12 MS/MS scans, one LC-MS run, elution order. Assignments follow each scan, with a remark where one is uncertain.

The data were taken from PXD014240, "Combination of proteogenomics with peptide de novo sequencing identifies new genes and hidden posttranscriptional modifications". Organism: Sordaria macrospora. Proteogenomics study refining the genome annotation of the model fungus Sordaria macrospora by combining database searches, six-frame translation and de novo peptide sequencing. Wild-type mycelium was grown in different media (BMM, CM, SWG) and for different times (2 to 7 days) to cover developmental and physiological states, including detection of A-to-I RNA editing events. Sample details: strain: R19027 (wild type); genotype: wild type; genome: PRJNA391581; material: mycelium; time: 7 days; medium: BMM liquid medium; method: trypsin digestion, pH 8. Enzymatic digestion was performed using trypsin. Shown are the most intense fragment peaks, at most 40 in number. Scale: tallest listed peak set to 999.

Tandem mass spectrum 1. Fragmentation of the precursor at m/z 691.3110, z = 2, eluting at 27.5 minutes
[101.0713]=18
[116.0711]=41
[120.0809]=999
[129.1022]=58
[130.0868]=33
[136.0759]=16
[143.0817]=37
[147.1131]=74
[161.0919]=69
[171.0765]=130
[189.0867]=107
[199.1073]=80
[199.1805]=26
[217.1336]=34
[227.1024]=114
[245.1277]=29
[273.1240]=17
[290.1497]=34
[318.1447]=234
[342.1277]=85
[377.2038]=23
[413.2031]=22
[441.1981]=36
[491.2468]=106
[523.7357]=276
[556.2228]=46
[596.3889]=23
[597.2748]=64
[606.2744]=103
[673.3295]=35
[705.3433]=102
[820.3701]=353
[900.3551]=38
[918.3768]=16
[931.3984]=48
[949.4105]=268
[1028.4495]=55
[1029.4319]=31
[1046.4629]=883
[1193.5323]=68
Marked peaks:
- 147.1131: y1
- 377.2038: y3
- 491.2468: y4
- 606.2744: y5
- 705.3433: y6
- 820.3701: y7
- 949.4105: y8
- 1046.4629: y9
- 523.7357: y9^2+
- 1193.5323: y10
- 597.2748: y10^2+
- 189.0867: b2
- 129.1022: y1-H2O
- 130.0868: y1-NH3
- 931.3984: y8-H2O
- 1028.4495: y9-H2O
- 1029.4319: y9-NH3
- 171.0765: b2-H2O
- 318.1447: b3-H2O
- 161.0919: a2
- 199.1073: int. PE-CO
- 217.1336: int. FP-CO
- 227.1024: int. PE
- 245.1277: int. FP
- 342.1277: int. PED
- 441.1981: int. PEDV
- 556.2228: int. PEDVD
- 120.0809: imm F
Peptide matches:
1) STFPEDVDNTEK - almost certain
Calculated mass: 1380.6045 Da
Cleavages seen: 9 of 11
Taxon: Sordaria macrospora
Observed mass: 1380.607 Da

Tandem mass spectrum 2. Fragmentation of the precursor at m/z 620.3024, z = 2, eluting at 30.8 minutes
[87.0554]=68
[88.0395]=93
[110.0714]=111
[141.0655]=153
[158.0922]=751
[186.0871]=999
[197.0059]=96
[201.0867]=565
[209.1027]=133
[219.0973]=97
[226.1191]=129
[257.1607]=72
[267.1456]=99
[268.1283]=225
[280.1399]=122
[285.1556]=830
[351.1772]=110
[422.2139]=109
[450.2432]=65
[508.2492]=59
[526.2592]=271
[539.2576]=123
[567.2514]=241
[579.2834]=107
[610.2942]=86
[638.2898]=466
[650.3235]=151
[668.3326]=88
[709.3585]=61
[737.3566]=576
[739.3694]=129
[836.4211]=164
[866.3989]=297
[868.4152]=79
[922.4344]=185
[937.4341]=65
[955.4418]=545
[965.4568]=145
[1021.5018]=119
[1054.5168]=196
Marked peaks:
- 219.0973: y2
- 526.2592: y5
- 668.3326: y7
- 739.3694: y8
- 868.4152: y9
- 955.4418: y10
- 1054.5168: y11
- 186.0871: b2
- 285.1556: b3
- 922.4344: b10
- 1021.5018: b11
- 201.0867: y2-H2O
- 508.2492: y5-H2O
- 579.2834: y6-H2O
- 650.3235: y7-H2O
- 937.4341: y10-H2O
- 267.1456: b3-H2O
- 268.1283: b3-NH3
- 87.0554: a1
- 158.0922: a2
- 257.1607: a3
- 209.1027: int. AH
- 280.1399: int. AAH
- 351.1772: int. AAAH
- 110.0714: imm H
Peptide matches:
1) NAVSEAAAHAVEA - almost certain
Calculated mass: 1238.5891 Da
Cleavages seen: 8 of 12
Taxon: Sordaria macrospora
Observed mass: 1238.590 Da

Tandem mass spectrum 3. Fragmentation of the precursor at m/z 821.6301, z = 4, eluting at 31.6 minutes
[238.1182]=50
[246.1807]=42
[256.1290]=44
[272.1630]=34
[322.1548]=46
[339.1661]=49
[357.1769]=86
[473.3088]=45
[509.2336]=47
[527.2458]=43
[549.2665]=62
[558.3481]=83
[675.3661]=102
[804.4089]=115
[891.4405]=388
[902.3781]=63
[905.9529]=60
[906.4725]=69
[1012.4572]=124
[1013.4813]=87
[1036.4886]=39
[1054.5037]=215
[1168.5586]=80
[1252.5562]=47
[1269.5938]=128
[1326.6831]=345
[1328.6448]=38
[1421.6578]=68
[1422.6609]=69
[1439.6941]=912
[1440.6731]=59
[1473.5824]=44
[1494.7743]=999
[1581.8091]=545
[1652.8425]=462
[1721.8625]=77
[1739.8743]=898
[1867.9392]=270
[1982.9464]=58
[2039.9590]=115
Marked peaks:
- 558.3481: y4
- 1326.6831: y12
- 1494.7743: y14
- 1581.8091: y15
- 1652.8425: y16
- 1739.8743: y17
- 905.9529: y18^2+
- 1867.9392: y19
- 256.1290: b3
- 357.1769: b4
- 902.3781: b10
- 1721.8625: y17-H2O
- 238.1182: b3-H2O
- 339.1661: b4-H2O
- 527.2458: b6-H2O
Peptide matches:
1) PSATSTNGAN(deam)GNGNGNGASASPAPGNLSANDNIRR with an M+1 precursor - about even
2) PSATSTN(deam)GANGNGNGNGASASPAPGNLSANDNIRR with an M+1 precursor - less likely
3) PSATSTNGANGN(deam)GNGNGASASPAPGNLSANDNIRR with an M+1 precursor - less likely
4) PSATSTNGANGNGNGN(deam)GASASPAPGNLSANDNIRR with an M+1 precursor - less likely
Taxon: Sordaria macrospora
Observed mass: 3282.491 Da (M+1 peak)

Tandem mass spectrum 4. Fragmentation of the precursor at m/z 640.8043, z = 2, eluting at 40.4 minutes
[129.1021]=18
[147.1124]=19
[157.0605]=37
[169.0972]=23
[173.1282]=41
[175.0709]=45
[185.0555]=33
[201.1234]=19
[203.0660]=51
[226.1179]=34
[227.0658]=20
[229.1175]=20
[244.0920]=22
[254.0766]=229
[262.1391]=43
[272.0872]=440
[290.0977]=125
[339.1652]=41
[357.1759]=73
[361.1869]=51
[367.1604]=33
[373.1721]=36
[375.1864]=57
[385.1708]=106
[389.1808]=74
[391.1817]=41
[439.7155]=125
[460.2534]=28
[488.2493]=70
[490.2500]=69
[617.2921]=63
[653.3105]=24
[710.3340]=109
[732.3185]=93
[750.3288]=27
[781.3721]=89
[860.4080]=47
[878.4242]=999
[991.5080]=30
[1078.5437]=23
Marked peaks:
- 147.1124: y1
- 262.1391: y2
- 391.1817: y3
- 490.2500: y4
- 653.3105: y5
- 710.3340: y6
- 781.3721: y7
- 878.4242: y8
- 439.7155: y8^2+
- 991.5080: y9
- 1078.5437: y10
- 203.0660: b2
- 290.0977: b3
- 129.1021: y1-H2O
- 373.1721: y3-H2O
- 860.4080: y8-H2O
- 185.0555: b2-H2O
- 272.0872: b3-H2O
- 385.1708: b4-H2O
- 175.0709: a2
- 169.0972: int. PA
- 173.1282: int. SL-CO
- 201.1234: int. SL
- 226.1179: int. PAG
- 229.1175: int. VE
- 389.1808: int. PAGY
- 488.2493: int. PAGYV
- 617.2921: int. PAGYVE
Peptide matches:
1) N(deam)SSLPAGYVEDK - almost certain
Calculated mass: 1279.5932 Da
Cleavages seen: 10 of 11
Taxon: Sordaria macrospora
Observed mass: 1279.594 Da

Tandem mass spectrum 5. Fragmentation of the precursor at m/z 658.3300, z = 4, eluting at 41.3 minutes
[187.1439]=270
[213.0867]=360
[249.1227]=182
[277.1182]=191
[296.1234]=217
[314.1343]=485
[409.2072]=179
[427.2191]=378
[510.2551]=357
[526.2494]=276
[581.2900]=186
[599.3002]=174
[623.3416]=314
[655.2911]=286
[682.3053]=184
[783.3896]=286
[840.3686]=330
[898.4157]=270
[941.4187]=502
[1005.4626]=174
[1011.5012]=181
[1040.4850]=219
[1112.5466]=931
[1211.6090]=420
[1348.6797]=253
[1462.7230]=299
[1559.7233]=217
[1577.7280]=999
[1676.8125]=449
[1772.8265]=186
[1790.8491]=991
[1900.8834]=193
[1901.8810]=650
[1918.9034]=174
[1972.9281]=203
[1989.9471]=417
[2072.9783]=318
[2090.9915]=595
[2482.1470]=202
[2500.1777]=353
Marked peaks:
- 526.2494: y4
- 655.2911: y5
- 783.3896: y6
- 898.4157: y7
- 1011.5012: y8
- 1112.5466: y9
- 1211.6090: y10
- 1348.6797: y11
- 1462.7230: y12
- 1577.7280: y13
- 1676.8125: y14
- 1790.8491: y15
- 1918.9034: y16
- 1989.9471: y17
- 2090.9915: y18
- 427.2191: b4
- 1559.7233: y13-H2O
- 1772.8265: y15-H2O
- 1900.8834: y16-H2O
- 1901.8810: y16-NH3
- 1972.9281: y17-NH3
- 2072.9783: y18-H2O
- 2500.1777: y22-NH3
- 409.2072: b4-H2O
- 623.3416: b6-H2O
- 213.0867: int. PD
- 296.1234: int. PDT-H2O
- 314.1343: int. PDT
- 599.3002: int. PDTLTA
Peptide matches:
1) IPDTLTAQNVN(deam)NHVTLDKESYEK - about even
2) IPDTLTAQN(deam)VNNHVTLDKESYEK - less likely
3) IPDTLTAQNVNN(deam)HVTLDKESYEK - less likely
4) IPDTLTAQ(deam)NVNNHVTLDKESYEK - less likely
Taxon: Sordaria macrospora
Observed mass: 2629.291 Da

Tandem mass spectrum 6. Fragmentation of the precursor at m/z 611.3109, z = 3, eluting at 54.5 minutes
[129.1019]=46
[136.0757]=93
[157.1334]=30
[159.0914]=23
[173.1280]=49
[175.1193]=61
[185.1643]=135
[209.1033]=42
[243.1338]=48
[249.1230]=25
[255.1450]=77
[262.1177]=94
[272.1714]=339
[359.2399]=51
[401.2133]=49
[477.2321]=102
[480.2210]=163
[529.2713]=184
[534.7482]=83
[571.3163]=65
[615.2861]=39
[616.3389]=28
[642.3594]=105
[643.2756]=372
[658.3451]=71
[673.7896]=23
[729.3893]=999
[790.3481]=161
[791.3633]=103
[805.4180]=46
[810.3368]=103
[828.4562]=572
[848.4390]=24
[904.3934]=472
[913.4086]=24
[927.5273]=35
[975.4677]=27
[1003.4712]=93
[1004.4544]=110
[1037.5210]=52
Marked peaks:
- 175.1193: y1
- 272.1714: y2
- 401.2133: y3
- 529.2713: y4
- 642.3594: y5
- 729.3893: y6
- 828.4562: y7
- 927.5273: y8
- 209.1033: b2
- 480.2210: b5
- 643.2756: b6
- 790.3481: b7
- 904.3934: b8
- 1003.4712: b9
- 255.1450: y2-NH3
- 615.2861: a6
- 975.4677: a9
- 262.1177: int. FN
- 136.0757: imm Y
Peptide matches:
1) AHGDVYFNVVSLQEPR with an M+1 precursor - almost certain
Calculated mass: 1829.9060 Da
Cleavages seen: 12 of 15
Taxon: Sordaria macrospora
Observed mass: 1830.911 Da (M+1 peak)

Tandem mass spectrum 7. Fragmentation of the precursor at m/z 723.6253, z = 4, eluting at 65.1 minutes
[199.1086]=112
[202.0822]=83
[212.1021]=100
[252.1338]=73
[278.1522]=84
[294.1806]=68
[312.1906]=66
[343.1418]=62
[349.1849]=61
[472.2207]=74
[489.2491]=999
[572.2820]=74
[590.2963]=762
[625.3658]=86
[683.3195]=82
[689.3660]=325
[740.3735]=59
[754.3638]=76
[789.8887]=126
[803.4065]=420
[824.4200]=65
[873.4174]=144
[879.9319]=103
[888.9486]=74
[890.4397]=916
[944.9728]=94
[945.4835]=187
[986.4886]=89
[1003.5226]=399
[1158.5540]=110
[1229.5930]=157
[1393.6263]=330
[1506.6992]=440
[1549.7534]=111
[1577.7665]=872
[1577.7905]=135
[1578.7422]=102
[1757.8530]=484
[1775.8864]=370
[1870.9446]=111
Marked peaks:
- 278.1522: y2
- 489.2491: y4
- 590.2963: y5
- 689.3660: y6
- 803.4065: y7
- 890.4397: y8
- 1003.5226: y9
- 945.4835: y25^3+
- 349.1849: b3
- 824.4200: b7
- 1393.6263: b12
- 1577.7665: b14
- 1775.8864: b16
- 944.9728: b17^2+
- 472.2207: y4-NH3
- 572.2820: y5-H2O
- 873.4174: y8-NH3
- 986.4886: y9-NH3
- 1757.8530: b16-H2O
- 879.9319: b16-NH3^2+
- 1870.9446: b17-H2O
- 199.1086: int. PT
- 202.0822: int. SN
- 212.1021: int. PN
- 294.1806: int. PTI-H2O
- 312.1906: int. PTI
- 343.1418: int. PNM
Peptide matches:
1) GYKPSKYPN(deam)GNWIAPTIISNVTPNMK - more likely than not
2) GYKPSKYPNGN(deam)WIAPTIISNVTPNMK - less likely
Taxon: Sordaria macrospora
Observed mass: 2890.472 Da

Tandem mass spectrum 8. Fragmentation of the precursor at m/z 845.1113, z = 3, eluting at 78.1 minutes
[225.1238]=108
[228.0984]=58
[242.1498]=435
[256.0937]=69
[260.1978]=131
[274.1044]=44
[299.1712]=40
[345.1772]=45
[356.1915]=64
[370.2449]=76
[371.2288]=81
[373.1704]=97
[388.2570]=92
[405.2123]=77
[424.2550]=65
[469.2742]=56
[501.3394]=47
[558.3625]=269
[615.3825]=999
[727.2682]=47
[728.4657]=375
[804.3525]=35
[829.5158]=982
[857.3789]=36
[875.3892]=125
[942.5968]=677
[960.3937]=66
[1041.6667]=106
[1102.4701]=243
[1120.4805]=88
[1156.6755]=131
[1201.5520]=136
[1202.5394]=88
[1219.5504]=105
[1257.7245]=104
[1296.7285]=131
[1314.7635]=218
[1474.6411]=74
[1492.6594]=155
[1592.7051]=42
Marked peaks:
- 260.1978: y2
- 388.2570: y3
- 501.3394: y4
- 558.3625: y5
- 615.3825: y6
- 728.4657: y7
- 829.5158: y8
- 942.5968: y9
- 1041.6667: y10
- 1257.7245: y12
- 1314.7635: y13
- 242.1498: b2
- 405.2123: b3
- 804.3525: b8
- 875.3892: b9
- 1120.4805: b12
- 1219.5504: b13
- 1492.6594: b16
- 370.2449: y3-H2O
- 371.2288: y3-NH3
- 225.1238: b2-NH3
- 857.3789: b9-H2O
- 1102.4701: b12-H2O
- 1201.5520: b13-H2O
- 1202.5394: b13-NH3
- 1474.6411: b16-H2O
- 256.0937: int. GTD-H2O
- 274.1044: int. GTD
- 299.1712: int. GLQ
- 345.1772: int. SGTV
- 356.1915: int. GGLQ
- 373.1704: int. VGTD
Peptide matches:
1) IQYGD(-h2o)GSTASGTVGTDVITLGGLQIK - about even
2) IQYGDGS(-h2o)TASGTVGTDVITLGGLQIK - less likely
3) IQYGDGST(-h2o)ASGTVGTDVITLGGLQIK - less likely
Observed mass: 2532.312 Da

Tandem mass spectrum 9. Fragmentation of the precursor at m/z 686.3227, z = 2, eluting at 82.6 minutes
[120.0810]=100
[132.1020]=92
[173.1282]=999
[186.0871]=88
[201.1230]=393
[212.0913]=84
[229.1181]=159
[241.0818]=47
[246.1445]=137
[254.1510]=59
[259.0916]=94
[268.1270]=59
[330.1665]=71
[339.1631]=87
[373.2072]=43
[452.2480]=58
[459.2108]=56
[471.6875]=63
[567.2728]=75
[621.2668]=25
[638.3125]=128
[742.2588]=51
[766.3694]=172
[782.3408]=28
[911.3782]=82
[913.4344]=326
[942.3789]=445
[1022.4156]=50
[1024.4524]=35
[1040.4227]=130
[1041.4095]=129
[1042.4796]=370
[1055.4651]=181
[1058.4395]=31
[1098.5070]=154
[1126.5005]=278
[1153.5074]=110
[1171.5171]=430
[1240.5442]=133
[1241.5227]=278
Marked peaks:
- 132.1020: y1
- 246.1445: y2
- 567.2728: y5
- 638.3125: y6
- 766.3694: y7
- 913.4344: y8
- 1042.4796: y9
- 1171.5171: y10
- 201.1230: b2
- 330.1665: b3
- 459.2108: b4
- 942.3789: b8
- 1055.4651: b9
- 1126.5005: b10
- 1240.5442: b11
- 229.1181: y2-NH3
- 1153.5074: y10-H2O
- 173.1282: a2
- 1098.5070: a10
- 186.0871: int. AN
- 241.0818: int. EE-H2O
- 259.0916: int. EE
- 120.0810: imm F
Peptide matches:
1) SLEEFQADIANI plus a sodium ion in place of a proton (+21.982 Da), site not determined - highly likely
Taxon: Sordaria macrospora
Observed mass: 1370.631 Da

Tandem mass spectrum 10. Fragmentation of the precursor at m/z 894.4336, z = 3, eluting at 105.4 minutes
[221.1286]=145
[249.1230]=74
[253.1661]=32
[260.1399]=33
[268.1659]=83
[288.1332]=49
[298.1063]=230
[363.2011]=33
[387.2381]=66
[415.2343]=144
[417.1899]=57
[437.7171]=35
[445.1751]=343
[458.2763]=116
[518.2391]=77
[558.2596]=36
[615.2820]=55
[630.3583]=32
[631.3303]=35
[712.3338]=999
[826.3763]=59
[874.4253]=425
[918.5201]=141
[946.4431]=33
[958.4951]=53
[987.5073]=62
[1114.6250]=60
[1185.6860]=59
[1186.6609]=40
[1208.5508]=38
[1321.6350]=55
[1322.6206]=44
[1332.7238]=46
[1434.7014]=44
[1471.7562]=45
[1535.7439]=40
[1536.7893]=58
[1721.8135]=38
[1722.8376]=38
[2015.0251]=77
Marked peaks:
- 298.1063: y2
- 445.1751: y3
- 558.2596: y4
- 615.2820: y5
- 712.3338: y6
- 826.3763: y7
- 249.1230: b2
- 918.5201: b7
- 1185.6860: b10
- 417.1899: b3-H2O
- 518.2391: b4-H2O
- 631.3303: b5-H2O
- 221.1286: a2
- 260.1399: int. TW-CO
- 268.1659: int. PVA
- 288.1332: int. TW
- 415.2343: int. PVAF
Peptide matches:
1) FTWTILRPVAFM(ox)DNFNPGIFC(triox)K - highly likely
Calculated mass: 2680.2818 Da
Cleavages seen: 9 of 21
Taxon: Sordaria macrospora
Observed mass: 2680.279 Da

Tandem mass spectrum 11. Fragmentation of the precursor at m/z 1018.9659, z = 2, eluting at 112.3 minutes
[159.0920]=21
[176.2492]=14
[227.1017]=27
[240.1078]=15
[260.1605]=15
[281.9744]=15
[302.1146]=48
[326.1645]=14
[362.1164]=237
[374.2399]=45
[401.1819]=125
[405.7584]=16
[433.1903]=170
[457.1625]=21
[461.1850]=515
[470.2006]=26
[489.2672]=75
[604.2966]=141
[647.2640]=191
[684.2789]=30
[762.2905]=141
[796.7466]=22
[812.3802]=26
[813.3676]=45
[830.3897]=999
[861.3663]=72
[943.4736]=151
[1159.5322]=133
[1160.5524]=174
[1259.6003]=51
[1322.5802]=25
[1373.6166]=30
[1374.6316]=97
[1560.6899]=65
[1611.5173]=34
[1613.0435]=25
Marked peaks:
- 374.2399: y3
- 489.2672: y4
- 604.2966: y5
- 830.3897: y7
- 943.4736: y8
- 812.3802: y7-H2O
- 813.3676: y7-NH3
- 227.1017: int. PE
- 302.1146: int. WD
- 401.1819: int. VWD
- 684.2789: int. PEN(deam)DNL
- 159.0920: imm W
Peptide matches:
1) C(cam)FAVWDVSEIPEN(deam)DNLK - highly likely
Calculated mass: 2035.9197 Da
Cleavages seen: 5 of 16
Taxon: Sordaria macrospora
Observed mass: 2035.917 Da

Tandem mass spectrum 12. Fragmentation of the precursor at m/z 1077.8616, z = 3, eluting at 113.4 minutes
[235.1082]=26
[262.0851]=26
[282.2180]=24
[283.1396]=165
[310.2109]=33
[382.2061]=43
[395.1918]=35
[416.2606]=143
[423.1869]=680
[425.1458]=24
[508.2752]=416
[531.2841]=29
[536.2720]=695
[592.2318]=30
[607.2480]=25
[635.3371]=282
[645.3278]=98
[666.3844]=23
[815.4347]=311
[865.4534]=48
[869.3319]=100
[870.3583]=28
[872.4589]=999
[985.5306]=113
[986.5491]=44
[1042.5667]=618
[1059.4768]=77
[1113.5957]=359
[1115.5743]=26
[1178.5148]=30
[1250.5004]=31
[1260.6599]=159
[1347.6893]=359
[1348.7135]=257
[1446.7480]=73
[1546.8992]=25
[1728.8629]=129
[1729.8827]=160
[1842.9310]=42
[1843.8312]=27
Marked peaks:
- 416.2606: y3
- 531.2841: y4
- 645.3278: y5
- 815.4347: y7
- 872.4589: y8
- 985.5306: y9
- 1042.5667: y10
- 1113.5957: y11
- 1260.6599: y12
- 1347.6893: y13
- 1446.7480: y14
- 423.1869: b4
- 536.2720: b5
- 635.3371: b6
- 1059.4768: b9
- 395.1918: a4
- 508.2752: a5
- 235.1082: int. SF
- 262.0851: int. NM(ox)
- 283.1396: int. PGQ
- 310.2109: int. PLV
- 382.2061: int. PGQV
- 425.1458: int. YNM(ox)
Peptide matches:
1) (pyro)-EVDPLVYNM(ox)SLEDPGQVSFAGIGGLNDQIR - more likely than not
Observed mass: 3230.563 Da